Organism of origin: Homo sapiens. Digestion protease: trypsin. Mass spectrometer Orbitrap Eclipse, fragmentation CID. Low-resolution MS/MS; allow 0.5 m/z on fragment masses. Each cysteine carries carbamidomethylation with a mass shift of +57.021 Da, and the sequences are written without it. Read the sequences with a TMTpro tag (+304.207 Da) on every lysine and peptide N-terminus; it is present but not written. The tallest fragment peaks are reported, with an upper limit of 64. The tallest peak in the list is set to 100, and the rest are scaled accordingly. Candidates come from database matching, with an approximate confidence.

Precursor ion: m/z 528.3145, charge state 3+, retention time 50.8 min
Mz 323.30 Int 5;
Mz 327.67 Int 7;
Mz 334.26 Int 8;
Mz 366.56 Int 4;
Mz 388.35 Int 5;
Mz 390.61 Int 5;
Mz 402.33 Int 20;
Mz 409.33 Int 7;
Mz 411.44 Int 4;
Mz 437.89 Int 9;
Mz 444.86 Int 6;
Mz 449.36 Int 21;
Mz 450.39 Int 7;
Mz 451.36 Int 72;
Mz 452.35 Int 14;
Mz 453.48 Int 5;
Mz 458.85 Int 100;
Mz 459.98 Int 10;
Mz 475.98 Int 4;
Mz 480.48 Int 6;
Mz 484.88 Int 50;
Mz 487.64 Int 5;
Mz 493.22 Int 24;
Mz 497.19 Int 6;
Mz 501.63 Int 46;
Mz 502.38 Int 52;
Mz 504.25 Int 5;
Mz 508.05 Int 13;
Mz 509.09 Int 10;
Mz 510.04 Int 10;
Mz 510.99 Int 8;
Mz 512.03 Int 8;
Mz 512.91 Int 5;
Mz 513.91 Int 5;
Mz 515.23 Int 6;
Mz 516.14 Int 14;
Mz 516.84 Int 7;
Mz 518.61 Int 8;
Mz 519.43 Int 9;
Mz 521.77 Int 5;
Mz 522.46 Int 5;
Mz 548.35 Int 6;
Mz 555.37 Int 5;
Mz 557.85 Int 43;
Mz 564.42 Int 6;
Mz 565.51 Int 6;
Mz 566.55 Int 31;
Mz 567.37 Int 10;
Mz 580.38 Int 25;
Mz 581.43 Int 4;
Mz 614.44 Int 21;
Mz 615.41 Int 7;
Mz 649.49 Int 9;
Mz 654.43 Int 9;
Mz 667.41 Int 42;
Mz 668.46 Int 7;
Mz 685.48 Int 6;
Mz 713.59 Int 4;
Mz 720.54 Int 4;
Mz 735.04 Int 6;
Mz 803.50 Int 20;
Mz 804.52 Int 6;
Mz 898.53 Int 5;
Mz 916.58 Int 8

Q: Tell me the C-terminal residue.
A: K, that is, lysine.

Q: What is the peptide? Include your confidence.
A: AQLDAISEK [0.99]

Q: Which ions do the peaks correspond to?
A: 402.33 (b5 2+) | 451.36 (y1) | 452.35 (y1 isotope) | 458.85 (b6 2+) | 493.22 (b7-H2O 2+) | 502.38 (b7 2+) | 504.25 (b2) | 557.85 (b8-H2O 2+) | 566.55 (b8 2+) | 580.38 (y2) | 581.43 (y2 isotope) | 649.49 (y3-H2O) | 667.41 (y3) | 668.46 (y3 isotope) | 803.50 (b5) | 804.52 (b5 isotope) | 916.58 (b6)